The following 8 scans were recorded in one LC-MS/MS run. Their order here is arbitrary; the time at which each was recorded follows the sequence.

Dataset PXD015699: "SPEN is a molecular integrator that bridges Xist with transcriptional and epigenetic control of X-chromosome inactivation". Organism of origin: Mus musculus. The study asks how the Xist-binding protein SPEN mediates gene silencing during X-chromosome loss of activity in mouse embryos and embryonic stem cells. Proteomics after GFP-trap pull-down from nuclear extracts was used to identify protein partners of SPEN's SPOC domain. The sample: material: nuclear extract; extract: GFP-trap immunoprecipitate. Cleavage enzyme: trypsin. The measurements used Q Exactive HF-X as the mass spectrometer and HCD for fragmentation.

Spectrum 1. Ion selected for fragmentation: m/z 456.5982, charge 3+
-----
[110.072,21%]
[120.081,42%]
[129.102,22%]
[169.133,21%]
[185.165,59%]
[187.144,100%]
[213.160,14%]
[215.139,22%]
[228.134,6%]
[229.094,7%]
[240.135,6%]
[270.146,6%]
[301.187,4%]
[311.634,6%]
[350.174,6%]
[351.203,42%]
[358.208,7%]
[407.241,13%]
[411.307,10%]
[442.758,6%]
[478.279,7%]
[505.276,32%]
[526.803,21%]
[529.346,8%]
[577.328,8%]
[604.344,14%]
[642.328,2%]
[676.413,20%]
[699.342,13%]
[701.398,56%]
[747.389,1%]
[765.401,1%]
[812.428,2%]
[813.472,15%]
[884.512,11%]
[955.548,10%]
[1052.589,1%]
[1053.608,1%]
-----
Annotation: [(529.346, "y4"), (676.413, "y5"), (813.472, "y6"), (407.241, "y6++"), (884.512, "y7"), (442.758, "y7++"), (955.548, "y8"), (478.279, "y8++"), (526.803, "y9++"), (577.328, "y10++"), (215.139, "b2"), (187.144, "a2"), (240.135, "int. PAA"), (270.146, "int. TPA"), (110.072, "H immonium"), (120.081, "F immonium")]
Assignment: TITPAAHFQLLR
Reliability: 99%
Probably co-isolated: VLPVFGGPK (2+), giving b2 213.160, y3 301.187, y4 358.208, y5 505.276, y6 604.344, y7 701.398
tR = 52.1 min

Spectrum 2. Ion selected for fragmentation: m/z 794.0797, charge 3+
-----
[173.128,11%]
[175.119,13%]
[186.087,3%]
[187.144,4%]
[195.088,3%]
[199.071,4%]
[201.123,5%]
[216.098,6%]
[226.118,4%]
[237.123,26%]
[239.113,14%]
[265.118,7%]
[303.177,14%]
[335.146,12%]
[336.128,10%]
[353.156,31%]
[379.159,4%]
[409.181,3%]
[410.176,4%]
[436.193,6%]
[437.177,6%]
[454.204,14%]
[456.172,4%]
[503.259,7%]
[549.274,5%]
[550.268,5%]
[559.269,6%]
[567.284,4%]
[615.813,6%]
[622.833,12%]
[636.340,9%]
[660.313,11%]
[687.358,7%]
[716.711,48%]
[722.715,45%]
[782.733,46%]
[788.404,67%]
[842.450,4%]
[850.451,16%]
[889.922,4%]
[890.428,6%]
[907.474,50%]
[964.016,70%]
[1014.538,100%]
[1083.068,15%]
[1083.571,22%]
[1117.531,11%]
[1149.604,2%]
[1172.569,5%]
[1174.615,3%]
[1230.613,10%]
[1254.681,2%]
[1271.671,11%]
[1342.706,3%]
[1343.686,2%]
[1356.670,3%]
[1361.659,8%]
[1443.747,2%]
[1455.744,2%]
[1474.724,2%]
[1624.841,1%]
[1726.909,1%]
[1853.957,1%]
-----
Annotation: [(175.119, "y1"), (303.177, "y3"), (503.259, "y5"), (622.833, "y11++"), (687.358, "y12++"), (850.451, "y15++"), (907.474, "y16++"), (964.016, "y17++"), (1014.538, "y18++"), (1083.068, "y19++"), (216.098, "b2"), (353.156, "b3"), (454.204, "b4"), (567.284, "b5"), (1356.670, "y12-NH3"), (1455.744, "y13-NH3"), (199.071, "b2-NH3"), (335.146, "b3-H2O"), (336.128, "b3-NH3"), (436.193, "b4-H2O"), (437.177, "b4-NH3"), (549.274, "b5-H2O"), (788.404, "precursor-NH3+++"), (239.113, "int. HT"), (1083.571, "y19++ 13C")]
Assignment: TNHTLNNLVETLLREEAEGAR
Reliability: 99%
tR = 73.9 min

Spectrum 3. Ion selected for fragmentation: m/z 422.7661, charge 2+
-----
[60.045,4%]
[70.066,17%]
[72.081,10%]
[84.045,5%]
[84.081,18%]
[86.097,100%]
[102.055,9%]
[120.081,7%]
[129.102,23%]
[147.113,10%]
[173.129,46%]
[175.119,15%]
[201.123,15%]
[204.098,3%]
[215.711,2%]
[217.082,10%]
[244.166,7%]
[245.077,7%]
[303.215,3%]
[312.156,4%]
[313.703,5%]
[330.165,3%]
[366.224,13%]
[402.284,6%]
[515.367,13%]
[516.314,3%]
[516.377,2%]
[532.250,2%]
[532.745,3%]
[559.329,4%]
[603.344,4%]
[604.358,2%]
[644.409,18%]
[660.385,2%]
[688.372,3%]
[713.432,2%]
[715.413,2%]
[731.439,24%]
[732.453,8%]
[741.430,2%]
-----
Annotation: [(147.113, "y1"), (303.215, "y2"), (402.284, "y3"), (515.367, "y4"), (644.409, "y5"), (731.439, "y6"), (366.224, "y6++"), (201.123, "b2"), (330.165, "b3"), (129.102, "y1-H2O"), (313.703, "y5-H2O++"), (713.432, "y6-H2O"), (312.156, "b3-H2O"), (173.129, "a2"), (217.082, "int. SE"), (60.045, "S immonium"), (72.081, "V immonium"), (84.045, "E-H2O immonium"), (84.081, "K-NH3 immonium"), (86.097, "L/I immonium"), (102.055, "E immonium")]
Assignment: LSELVRK
Reliability: 99%
tR = 25.0 min

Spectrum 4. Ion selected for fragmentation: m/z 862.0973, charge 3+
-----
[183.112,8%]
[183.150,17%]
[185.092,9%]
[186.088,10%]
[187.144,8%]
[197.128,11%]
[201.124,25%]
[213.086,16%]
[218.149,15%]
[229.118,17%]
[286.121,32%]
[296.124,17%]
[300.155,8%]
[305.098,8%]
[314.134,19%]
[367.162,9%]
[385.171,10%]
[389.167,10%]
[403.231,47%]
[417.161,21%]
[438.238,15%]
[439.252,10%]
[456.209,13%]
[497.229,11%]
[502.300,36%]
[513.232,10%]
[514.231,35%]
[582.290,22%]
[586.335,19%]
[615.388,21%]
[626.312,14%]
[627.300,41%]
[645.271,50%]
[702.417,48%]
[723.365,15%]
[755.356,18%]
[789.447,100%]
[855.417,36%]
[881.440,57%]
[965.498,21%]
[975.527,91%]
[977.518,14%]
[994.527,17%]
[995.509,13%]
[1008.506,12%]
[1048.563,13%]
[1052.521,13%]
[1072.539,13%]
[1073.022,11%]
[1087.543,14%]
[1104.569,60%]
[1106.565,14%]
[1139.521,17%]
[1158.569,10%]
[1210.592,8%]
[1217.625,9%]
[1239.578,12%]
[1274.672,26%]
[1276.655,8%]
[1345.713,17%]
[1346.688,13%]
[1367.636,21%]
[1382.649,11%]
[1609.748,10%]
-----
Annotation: [(218.149, "y2"), (403.231, "y4"), (502.300, "y5"), (615.388, "y6"), (702.417, "y7"), (789.447, "y8"), (975.527, "y9"), (1104.569, "y10"), (1274.672, "y12"), (1345.713, "y13"), (229.118, "b2"), (514.231, "b5"), (645.271, "b6"), (855.417, "b8"), (1239.578, "b12"), (1367.636, "b14"), (1609.748, "b16"), (1087.543, "y10-NH3"), (201.124, "a2"), (185.092, "int. DP-CO"), (186.088, "int. NA"), (213.086, "int. DP"), (286.121, "int. PGM"), (296.124, "int. PDT-H2O"), (300.155, "int. GLE"), (314.134, "int. PDT"), (385.171, "int. PDTA"), (417.161, "int. PGMM"), (456.209, "int. PDTAA"), (513.232, "int. PDTAAG"), (627.300, "int. PGMMPL")]
Assignment: LDPGMMPLPDTAAGLEWSSLVNAAK
Reliability: 99%
tR = 102.6 min

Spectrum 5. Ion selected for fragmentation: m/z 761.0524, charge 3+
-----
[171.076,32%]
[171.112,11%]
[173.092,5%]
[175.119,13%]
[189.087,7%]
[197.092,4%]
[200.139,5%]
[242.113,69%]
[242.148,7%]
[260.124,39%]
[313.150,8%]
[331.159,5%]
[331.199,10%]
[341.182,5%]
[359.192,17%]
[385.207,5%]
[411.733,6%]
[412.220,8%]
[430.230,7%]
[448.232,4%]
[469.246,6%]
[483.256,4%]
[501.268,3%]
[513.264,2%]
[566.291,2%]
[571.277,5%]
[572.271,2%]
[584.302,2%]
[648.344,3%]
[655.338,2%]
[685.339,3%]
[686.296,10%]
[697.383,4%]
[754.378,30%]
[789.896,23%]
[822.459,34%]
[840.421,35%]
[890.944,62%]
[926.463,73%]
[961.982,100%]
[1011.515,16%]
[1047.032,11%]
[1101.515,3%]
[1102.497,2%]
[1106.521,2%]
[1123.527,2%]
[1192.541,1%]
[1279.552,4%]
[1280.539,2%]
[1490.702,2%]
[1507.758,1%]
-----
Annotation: [(175.119, "y1"), (822.459, "y7"), (411.733, "y7++"), (469.246, "y8++"), (1507.758, "y14"), (754.378, "y14++"), (789.896, "y15++"), (840.421, "y16++"), (890.944, "y17++"), (926.463, "y18++"), (961.982, "y19++"), (1011.515, "y20++"), (1047.032, "y21++"), (189.087, "b2"), (260.124, "b3"), (359.192, "b4"), (430.230, "b5"), (501.268, "b6"), (1106.521, "y10-NH3"), (171.076, "b2-H2O"), (242.113, "b3-H2O"), (341.182, "b4-H2O"), (412.220, "b5-H2O"), (483.256, "b6-H2O"), (584.302, "b7-H2O"), (331.199, "a4"), (171.112, "int. AV"), (173.092, "int. TA"), (242.148, "int. AVA"), (385.207, "int. PTSV")]
Assignment: STAVAATTAPTSVADDAPPPERR
Reliability: 99%
tR = 40.3 min

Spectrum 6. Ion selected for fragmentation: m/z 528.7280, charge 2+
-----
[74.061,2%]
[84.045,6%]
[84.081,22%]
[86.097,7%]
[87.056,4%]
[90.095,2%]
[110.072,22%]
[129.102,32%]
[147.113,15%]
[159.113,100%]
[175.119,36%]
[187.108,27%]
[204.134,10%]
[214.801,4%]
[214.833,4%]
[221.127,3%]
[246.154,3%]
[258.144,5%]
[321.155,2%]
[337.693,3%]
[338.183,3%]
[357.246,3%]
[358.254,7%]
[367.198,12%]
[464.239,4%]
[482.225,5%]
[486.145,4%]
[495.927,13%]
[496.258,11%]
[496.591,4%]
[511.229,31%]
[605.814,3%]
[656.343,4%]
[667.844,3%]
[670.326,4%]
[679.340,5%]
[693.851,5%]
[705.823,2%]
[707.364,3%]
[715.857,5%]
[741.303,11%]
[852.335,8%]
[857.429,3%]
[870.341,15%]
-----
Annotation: [(147.113, "y1"), (204.134, "y2"), (367.198, "y3"), (482.225, "y4"), (741.303, "y7"), (870.341, "y8"), (187.108, "b2"), (129.102, "y1-H2O"), (852.335, "y8-H2O"), (159.113, "a2"), (84.045, "E-H2O immonium"), (84.081, "K-NH3 immonium")]
Assignment: SVEGSDDYGK
Reliability: 99%
tR = 21.1 min

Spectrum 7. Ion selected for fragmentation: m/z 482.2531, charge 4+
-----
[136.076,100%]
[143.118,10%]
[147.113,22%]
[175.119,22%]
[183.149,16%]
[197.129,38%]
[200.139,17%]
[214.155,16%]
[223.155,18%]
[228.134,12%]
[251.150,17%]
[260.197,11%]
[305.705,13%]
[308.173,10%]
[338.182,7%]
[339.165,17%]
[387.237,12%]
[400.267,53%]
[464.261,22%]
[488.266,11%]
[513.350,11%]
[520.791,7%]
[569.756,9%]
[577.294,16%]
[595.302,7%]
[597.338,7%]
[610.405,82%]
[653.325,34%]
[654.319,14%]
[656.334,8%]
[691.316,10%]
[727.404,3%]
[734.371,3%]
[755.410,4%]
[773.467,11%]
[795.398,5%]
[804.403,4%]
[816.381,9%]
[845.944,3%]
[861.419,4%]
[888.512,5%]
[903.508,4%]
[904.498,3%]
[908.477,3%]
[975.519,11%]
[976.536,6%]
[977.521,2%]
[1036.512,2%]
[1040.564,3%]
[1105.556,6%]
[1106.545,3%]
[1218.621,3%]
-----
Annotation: [(147.113, "y1"), (260.197, "y2"), (903.508, "y8"), (1040.564, "y9"), (520.791, "y9++"), (251.150, "b2"), (308.173, "b3"), (464.261, "b5"), (595.302, "b6"), (569.756, "b10++"), (577.294, "b6-H2O"), (223.155, "a2"), (136.076, "Y immonium")]
Assignment: HIGVGMYQHDVSQTLLK
Reliability: 99%
Probably co-isolated: QINLSDYPIPRK (3+), giving y3 400.267, y4 513.350, y5 610.405, y6 773.467, y8 975.519
tR = 49.5 min

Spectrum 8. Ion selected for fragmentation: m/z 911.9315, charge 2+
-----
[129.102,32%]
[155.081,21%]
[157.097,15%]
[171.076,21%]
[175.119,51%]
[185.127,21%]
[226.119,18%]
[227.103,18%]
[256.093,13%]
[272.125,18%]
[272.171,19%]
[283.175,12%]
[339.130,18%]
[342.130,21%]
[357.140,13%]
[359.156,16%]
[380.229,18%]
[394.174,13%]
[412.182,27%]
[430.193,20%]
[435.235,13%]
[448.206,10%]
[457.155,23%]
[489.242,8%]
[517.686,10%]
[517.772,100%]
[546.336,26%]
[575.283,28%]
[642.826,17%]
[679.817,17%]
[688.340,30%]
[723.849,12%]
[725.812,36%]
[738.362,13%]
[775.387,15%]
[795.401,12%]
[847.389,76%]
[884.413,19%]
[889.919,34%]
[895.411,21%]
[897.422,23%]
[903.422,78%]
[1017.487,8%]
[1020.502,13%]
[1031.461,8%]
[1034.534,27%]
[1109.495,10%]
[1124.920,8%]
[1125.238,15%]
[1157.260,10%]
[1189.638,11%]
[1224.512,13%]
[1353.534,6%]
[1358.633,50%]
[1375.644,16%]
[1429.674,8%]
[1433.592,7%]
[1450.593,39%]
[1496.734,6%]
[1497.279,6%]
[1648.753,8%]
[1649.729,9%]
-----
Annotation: [(175.119, "y1"), (272.171, "y2"), (435.235, "y3"), (1034.534, "y8"), (517.772, "y8++"), (575.283, "y9++"), (1375.644, "y11"), (688.340, "y11++"), (723.849, "y12++"), (448.206, "b5"), (1031.461, "b10"), (1648.753, "b15"), (775.387, "y6-NH3"), (1358.633, "y11-NH3"), (679.817, "y11-NH3++"), (1429.674, "y12-NH3"), (171.076, "b2-H2O"), (272.125, "b3-H2O"), (359.156, "b4-H2O"), (430.193, "b5-H2O"), (903.422, "precursor-NH3++"), (227.103, "int. PE"), (342.130, "int. PED")]
Assignment: STTSAPEDEISNRYPR
Reliability: 99%
tR = 35.5 min